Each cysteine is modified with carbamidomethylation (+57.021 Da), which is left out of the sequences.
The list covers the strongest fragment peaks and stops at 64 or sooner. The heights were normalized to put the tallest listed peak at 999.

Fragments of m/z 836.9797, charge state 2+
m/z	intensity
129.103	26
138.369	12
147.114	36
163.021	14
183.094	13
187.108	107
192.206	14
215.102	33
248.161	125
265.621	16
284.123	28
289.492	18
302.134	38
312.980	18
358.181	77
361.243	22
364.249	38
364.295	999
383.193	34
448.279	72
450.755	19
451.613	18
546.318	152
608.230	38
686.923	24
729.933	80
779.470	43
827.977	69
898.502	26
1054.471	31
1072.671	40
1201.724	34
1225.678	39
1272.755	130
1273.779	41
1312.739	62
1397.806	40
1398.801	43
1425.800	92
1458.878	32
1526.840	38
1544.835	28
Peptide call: DVSVAELLRELSLTK (prob. 99%)
Precursor mass error: +2.5 ppm; Explained intensity: 42%; Protein match: DNA-directed RNA polymerase III subunit RPC4 (POLR3D, P05423); Residues: 248-262
Ion assignments:
129.103	26	y1-H2O
138.369	12	?
147.114	36	y1
163.021	14	?
183.094	13	?
187.108	107	a2
192.206	14	?
215.102	33	b2
248.161	125	y2
265.621	16	?
284.123	28	b3-H2O
289.492	18	?
302.134	38	b3
312.980	18	?
358.181	77	?
361.243	22	y3
364.249	38	?
364.295	999	?
383.193	34	b4-H2O
448.279	72	y4
450.755	19	?
451.613	18	?
546.318	152	?
608.230	38	?
686.923	24	?
729.933	80	y13++
779.470	43	y14++
827.977	69	parent-H2O++
898.502	26	?
1054.471	31	?
1072.671	40	y9
1201.724	34	y10
1225.678	39	b11
1272.755	130	y11
1273.779	41	?
1312.739	62	?
1397.806	40	a13
1398.801	43	a13 isotope
1425.800	92	b13
1458.878	32	y13
1526.840	38	b14
1544.835	28	?

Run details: The analysed material came from Homo sapiens. The proteins were cleaved with trypsin. Peptides were fragmented with HCD.